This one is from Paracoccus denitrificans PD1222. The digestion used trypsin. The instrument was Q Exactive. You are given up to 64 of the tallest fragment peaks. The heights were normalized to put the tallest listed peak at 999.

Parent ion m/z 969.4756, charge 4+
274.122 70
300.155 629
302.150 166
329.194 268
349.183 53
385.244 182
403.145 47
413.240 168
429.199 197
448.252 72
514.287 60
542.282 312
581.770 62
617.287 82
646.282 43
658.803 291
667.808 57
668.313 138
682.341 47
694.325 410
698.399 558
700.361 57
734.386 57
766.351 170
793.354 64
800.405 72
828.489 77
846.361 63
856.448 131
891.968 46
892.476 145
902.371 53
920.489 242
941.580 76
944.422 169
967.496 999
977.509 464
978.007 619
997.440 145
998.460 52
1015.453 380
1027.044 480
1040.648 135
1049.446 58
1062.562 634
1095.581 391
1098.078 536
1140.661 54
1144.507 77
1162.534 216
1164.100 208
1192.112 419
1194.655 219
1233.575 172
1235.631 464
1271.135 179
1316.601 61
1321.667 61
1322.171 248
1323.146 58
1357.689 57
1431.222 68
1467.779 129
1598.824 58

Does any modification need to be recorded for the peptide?
Yes. Reportable: carbamidomethylation on C26.

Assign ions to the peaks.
[(274.122, "C[Carbamidomethyl]L internal"), (300.155, "b3"), (349.183, "y3"), (385.244, "a4"), (403.145, "GTED internal"), (413.240, "b4"), (429.199, "ADLE internal"), (448.252, "y4"), (514.287, "a5"), (542.282, "b5"), (682.341, "b7-H2O"), (698.399, "y6"), (700.361, "b7"), (734.386, "y13 2+"), (856.448, "y15 2+"), (891.968, "y16 2+"), (920.489, "y17 2+"), (944.422, "b9"), (967.496, "y9"), (977.509, "y18 2+"), (978.007, "y18 2+ M+1"), (997.440, "b10-H2O"), (1015.453, "b10"), (1027.044, "y19 2+"), (1062.562, "y20 2+"), (1095.581, "y10"), (1098.078, "y21 2+"), (1144.507, "b11-H2O"), (1162.534, "b11"), (1192.112, "y23 2+"), (1194.655, "y11"), (1233.575, "b12"), (1235.631, "y24 2+"), (1271.135, "y25 2+"), (1316.601, "b13-H2O"), (1321.667, "y26 2+"), (1467.779, "y13"), (1598.824, "y14")]

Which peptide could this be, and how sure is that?
IADLEGTEDAFATASGMAAVNGALMC[Carbamidomethyl]LVKPGDHIVSSR (99%)

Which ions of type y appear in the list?
y3, y4, y6, y9, y10, y11, y13, y14, y15, y16, y17, y18, y19, y20, y21, y23, y24, y25 and y26.

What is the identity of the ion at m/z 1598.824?
m/z 1598.824, ion y14, the last 14 residues (MCLVKPGDHIVSSR), charge 1+.

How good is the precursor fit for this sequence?
The calculated value is m/z 969.4748, and the resulting error is +0.9 ppm.